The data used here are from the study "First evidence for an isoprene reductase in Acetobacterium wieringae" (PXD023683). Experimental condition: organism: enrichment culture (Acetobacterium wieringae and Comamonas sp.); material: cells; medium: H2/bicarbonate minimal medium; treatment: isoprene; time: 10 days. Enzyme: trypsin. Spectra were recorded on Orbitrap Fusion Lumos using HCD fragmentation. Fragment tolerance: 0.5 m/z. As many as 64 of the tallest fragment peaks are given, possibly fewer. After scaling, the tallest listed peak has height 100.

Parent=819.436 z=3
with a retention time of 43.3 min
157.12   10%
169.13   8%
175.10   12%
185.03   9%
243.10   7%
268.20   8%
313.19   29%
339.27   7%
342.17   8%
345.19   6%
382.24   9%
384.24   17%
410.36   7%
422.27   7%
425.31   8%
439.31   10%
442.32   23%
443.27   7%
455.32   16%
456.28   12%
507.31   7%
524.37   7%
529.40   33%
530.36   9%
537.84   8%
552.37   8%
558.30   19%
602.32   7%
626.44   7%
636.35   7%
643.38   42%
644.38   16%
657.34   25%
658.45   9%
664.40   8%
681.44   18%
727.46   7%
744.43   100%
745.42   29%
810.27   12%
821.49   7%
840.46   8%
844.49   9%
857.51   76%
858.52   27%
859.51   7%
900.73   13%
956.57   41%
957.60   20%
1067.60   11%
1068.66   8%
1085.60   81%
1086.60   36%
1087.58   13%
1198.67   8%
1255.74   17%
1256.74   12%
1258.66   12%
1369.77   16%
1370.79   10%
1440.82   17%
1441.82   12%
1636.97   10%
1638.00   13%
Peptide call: ALQAACVYPVANGIEVLTNSPAVR
Chance of being right: 99%
Mods: none
Elemental formula: C108H178N30O33S
Bonds covered: 20 of 23
Measured neutral mass: 2455.286 Da
Order not fixed by the main ion series: A1-L2, P9-V10, A22-V23
What each peak is:
a2 or y1-H2O	157.12
y1	175.10
b2	185.03
b3	313.19
y3	345.19
b4	384.24
y4-NH3	425.31
y4	442.32
y4+i	443.27
b5	455.32
y5	529.40
y5+i	530.36
b6	558.30
y6-NH3	626.44
y6	643.38
y6+i	644.38
b7	657.34
b7+i	658.45
y7-NH3	727.46
y7	744.43
y7+i	745.42
y8-NH3	840.46
y8	857.51
y8+i	858.52
y17(2+)	900.73
y9	956.57
y9+i	957.60
y10-H2O	1067.60
y10-H2O+i	1068.66
y10	1085.60
y10+i	1086.60
y11	1198.67
y12	1255.74
y12+i	1256.74
b13	1258.66
y13	1369.77
y13+i	1370.79
y14	1440.82
y14+i	1441.82
y16	1636.97
y16+i	1638.00